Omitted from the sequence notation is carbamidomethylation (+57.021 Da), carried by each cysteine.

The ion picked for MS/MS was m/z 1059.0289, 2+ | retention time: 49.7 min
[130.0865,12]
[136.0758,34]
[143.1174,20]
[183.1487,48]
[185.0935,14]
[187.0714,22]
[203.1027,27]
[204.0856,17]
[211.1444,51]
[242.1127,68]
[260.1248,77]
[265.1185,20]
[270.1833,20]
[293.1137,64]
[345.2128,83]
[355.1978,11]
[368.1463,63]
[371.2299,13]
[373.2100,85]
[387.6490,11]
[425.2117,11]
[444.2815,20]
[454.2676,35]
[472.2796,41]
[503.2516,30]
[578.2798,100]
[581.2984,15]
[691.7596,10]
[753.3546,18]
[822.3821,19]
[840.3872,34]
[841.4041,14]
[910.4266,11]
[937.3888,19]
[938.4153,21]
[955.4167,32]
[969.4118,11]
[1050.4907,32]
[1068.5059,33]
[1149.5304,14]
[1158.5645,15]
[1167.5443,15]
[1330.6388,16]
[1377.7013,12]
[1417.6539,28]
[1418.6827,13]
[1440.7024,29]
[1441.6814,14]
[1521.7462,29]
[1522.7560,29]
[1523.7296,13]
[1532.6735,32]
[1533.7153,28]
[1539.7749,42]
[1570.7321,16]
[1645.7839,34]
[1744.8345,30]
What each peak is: 368.1463: y3 +YEG; 578.2798: y5 +PI; 1158.5645: y11; 1330.6388: y13 +GD; 1417.6539: y14 +S; 1532.6735: y15 +D; 1645.7839: y16 +L; 1744.8345: y17 +V; 203.1027: b2 +TT; 260.1248: b3 +G; 373.2100: b4 +I; 472.2796: b5 +V; 1440.7024: b15; 1539.7749: b16 +V; 187.0714: y2-H2O; 185.0935: b2-H2O; 242.1127: b3-H2O; 355.1978: b4-H2O; 454.2676: b5-H2O; 1521.7462: b16-H2O; 345.2128: a4; 444.2815: a5; 1050.4907: precursor-NH3^2; 183.1487: internal PI-CO; 211.1444: internal PI; 265.1185: internal YE-CO; 270.1833: internal GIV; 293.1137: internal YE; 371.2299: internal TGIV; 503.2516: internal PIYE; 136.0758: immonium Y; 1522.7560: b16-H2O iso1
Matches:
- TTGIVLDSGDGVSHTVPIYEG (0.99)
Modified residues: none | Elemental formula: C92H145N23O34 | Matched intensity: 74% | Bonds covered: 11 of 20 | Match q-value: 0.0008 | Measured neutral mass: 2116.043 Da | Residues whose order the peaks leave open: G9-D10, G11-T15, P17-I18, Y19-G21

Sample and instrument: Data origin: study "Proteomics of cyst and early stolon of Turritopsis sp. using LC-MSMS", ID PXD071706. The sample: organism: Turritopsis sp; material: early stolon; treatment: mechanical injury. Enzyme used for proteolysis: trypsin. Fragmentation was carried out by HCD, with LTQ Orbitrap as the instrument.